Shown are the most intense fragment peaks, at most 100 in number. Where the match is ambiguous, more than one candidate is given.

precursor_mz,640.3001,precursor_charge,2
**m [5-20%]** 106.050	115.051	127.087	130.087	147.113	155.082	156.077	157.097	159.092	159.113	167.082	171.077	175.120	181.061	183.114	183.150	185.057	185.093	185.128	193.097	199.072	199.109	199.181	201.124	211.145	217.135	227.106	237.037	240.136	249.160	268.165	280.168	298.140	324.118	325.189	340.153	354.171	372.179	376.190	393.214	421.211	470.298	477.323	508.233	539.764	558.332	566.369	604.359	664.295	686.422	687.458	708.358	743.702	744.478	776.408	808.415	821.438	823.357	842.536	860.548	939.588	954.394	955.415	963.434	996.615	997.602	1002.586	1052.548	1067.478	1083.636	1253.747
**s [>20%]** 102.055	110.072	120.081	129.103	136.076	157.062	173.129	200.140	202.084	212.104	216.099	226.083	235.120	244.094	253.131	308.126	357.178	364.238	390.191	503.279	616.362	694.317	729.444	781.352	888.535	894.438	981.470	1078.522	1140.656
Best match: SNPSLSWAIC[+45.9877]R 99%
Error: +0.6 ppm | Bond coverage: 8 of 10 | Neutral mass: 1278.586 Da | Order not shown by the fragments: S1-N2, A8-I9
Identified fragments: 781.352: y6+, 1078.522: y9+, 981.470: y8+, 894.438: y7+, 202.084: b2+, 694.317: y5+, 185.057: b2-NH3+, 539.764: y9++, 508.233: y4+, 175.120: y1+, 159.092: imm. W, 324.118: y2+

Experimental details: Biological source: Saccharomyces cerevisiae. The sample: material: mitochondria; method: Orbitrap Exploris 480, DDA positive mode. Proteolysis was carried out with trypsin.